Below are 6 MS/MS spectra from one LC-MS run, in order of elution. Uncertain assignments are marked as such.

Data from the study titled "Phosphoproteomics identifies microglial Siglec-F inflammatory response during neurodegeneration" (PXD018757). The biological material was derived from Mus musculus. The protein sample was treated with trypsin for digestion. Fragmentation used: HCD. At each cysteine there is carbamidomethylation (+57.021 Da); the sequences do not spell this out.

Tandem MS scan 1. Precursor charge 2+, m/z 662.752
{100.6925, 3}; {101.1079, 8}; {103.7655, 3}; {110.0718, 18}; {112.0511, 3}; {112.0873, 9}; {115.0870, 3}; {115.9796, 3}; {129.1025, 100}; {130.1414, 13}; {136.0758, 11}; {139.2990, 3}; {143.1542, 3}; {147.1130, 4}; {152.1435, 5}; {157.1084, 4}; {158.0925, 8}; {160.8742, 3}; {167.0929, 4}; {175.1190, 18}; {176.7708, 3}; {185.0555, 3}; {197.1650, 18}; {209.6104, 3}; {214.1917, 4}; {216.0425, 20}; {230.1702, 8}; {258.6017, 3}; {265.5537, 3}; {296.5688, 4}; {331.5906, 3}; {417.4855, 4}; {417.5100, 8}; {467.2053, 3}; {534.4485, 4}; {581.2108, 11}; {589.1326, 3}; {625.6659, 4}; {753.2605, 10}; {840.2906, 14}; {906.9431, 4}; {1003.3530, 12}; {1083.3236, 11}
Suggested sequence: KIY(ph)SGDY(ph)YR [likely] / KIY(ph)SGDYY(ph)R [unlikely]
Too few site-determining ions to place the modification firmly.
Interpreted peaks for the first candidate: 101.1079: a1; 112.0873: imm R-NH3; 136.0758: imm Y; 157.1084: y1-H2O; 158.0925: y1-NH3; 175.1190: y1; 214.1917: a2; 216.0425: imm Y(ph); 467.2053: b3-H2O; 581.2108: y3; 753.2605: y5; 840.2906: y6; 1083.3236: y7

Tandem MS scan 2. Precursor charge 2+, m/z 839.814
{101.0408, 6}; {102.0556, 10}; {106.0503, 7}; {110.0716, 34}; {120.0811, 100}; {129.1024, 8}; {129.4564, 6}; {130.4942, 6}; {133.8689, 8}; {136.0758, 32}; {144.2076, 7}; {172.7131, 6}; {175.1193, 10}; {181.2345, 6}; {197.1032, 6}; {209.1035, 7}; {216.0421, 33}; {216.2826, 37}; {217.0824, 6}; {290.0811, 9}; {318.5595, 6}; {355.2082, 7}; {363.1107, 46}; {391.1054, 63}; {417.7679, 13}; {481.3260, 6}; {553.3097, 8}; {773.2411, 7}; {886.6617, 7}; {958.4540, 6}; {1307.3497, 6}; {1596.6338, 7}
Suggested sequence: FY(ph)Y(ph)SSGSSSPTHAK [possible] / FY(ph)YS(ph)SGSSSPTHAK [unlikely] / FY(ph)YSSGSSS(ph)PTHAK [unlikely]
Too few site-determining ions to place the modification firmly.
Interpreted peaks for the first candidate: 110.0716: imm H; 120.0811: imm F; 129.1024: y1-H2O; 136.0758: imm Y; 209.1035: int. HA; 216.0421: imm Y(ph); 355.2082: y3; 363.1107: a2; 391.1054: b2; 553.3097: y5; 958.4540: y10

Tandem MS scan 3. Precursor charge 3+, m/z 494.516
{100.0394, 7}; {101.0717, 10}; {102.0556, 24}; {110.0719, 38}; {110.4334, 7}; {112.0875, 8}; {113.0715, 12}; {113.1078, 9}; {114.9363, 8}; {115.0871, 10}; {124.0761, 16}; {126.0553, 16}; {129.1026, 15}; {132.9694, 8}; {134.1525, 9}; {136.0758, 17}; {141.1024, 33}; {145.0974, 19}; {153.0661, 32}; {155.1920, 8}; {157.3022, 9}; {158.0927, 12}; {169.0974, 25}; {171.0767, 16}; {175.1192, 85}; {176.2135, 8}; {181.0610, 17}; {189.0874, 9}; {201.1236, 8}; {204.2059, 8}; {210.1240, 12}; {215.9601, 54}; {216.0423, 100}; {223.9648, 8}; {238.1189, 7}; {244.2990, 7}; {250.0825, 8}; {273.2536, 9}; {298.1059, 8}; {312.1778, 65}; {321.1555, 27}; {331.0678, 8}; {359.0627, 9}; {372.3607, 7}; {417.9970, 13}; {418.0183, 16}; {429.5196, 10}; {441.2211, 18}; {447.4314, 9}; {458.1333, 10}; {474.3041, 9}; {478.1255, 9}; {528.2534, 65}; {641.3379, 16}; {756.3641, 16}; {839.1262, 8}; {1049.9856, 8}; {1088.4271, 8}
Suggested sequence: ESS(ph)VY(ph)DISEHR [possible] / ES(ph)SVY(ph)DISEHR [unlikely] / ES(ph)S(ph)VYDISEHR [unlikely]
Too few site-determining ions to place the modification firmly.
Interpreted peaks for the first candidate: 102.0556: a1; 110.0719: imm H; 112.0875: imm R-NH3; 136.0758: imm Y; 158.0927: y1-NH3; 175.1192: y1; 189.0874: a2; 216.0423: imm Y(ph); 312.1778: y2; 441.2211: y3; 458.1333: int. VY(ph)D; 528.2534: y4; 641.3379: y5; 756.3641: y6

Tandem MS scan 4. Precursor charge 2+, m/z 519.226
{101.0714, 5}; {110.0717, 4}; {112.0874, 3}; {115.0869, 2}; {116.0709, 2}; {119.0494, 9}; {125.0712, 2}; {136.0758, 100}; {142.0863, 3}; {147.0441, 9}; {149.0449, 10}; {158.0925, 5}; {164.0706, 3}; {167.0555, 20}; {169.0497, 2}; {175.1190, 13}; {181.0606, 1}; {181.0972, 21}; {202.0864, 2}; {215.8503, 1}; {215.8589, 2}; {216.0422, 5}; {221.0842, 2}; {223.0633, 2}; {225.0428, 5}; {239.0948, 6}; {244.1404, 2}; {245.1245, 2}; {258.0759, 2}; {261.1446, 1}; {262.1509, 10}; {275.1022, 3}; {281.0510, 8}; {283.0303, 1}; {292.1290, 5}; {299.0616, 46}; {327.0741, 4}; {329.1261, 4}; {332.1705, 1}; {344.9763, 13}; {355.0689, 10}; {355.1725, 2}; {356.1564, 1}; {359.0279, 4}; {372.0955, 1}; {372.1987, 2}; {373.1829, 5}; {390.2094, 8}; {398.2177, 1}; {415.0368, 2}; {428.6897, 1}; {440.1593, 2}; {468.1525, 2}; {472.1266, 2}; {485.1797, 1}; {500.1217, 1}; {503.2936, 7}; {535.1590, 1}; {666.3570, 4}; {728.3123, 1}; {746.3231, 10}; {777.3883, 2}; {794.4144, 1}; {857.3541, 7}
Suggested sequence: YQY(ph)LNTR [likely]
Interpreted peaks: 101.0714: imm Q; 112.0874: imm R-NH3; 136.0758: imm Y; 158.0925: y1-NH3; 175.1190: y1; 216.0422: imm Y(ph); 275.1022: b2-NH3; 292.1290: b2; 372.1987: y3-H2O; 373.1829: y3-NH3; 390.2094: y3; 428.6897: y6-H2O^2+; 485.1797: int. QY(ph)L; 503.2936: y4; 535.1590: b3; 728.3123: y5-H2O; 746.3231: y5; 857.3541: y6-NH3

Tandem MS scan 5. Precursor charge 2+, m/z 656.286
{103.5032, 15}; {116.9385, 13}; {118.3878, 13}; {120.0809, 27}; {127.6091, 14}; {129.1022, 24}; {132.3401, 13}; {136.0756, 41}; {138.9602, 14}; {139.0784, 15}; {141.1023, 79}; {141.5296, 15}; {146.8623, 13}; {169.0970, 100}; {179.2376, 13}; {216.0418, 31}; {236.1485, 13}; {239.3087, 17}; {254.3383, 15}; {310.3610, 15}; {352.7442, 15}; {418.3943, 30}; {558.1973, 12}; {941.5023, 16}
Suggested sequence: no peptide assigned

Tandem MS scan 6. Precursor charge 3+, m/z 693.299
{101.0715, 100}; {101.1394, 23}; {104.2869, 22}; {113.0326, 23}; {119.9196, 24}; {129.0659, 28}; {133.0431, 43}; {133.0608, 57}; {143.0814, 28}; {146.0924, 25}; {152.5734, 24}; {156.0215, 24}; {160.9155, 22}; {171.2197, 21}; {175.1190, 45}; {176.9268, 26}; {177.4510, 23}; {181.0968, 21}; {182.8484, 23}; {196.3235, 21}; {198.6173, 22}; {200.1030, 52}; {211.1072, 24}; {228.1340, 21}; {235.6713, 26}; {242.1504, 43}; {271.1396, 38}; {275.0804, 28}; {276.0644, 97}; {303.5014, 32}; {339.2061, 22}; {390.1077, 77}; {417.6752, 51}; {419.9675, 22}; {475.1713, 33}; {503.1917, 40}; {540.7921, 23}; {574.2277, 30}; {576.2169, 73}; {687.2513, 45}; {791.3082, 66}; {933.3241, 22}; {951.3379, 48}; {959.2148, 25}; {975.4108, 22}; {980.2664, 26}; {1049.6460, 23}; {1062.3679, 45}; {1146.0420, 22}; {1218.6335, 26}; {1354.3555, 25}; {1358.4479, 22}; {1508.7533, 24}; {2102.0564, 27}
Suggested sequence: DCNLAAQLLQCSQTY(ph)GR [confident]
Interpreted peaks: 101.0715: imm Q; 133.0431: imm C(cam); 175.1190: y1; 271.1396: int. AAQ; 276.0644: b2; 390.1077: b3; 475.1713: y3; 503.1917: b4; 574.2277: b5; 576.2169: y4; 687.2513: y5-NH3; 791.3082: y6; 933.3241: y7-H2O; 951.3379: y7; 1062.3679: y8-NH3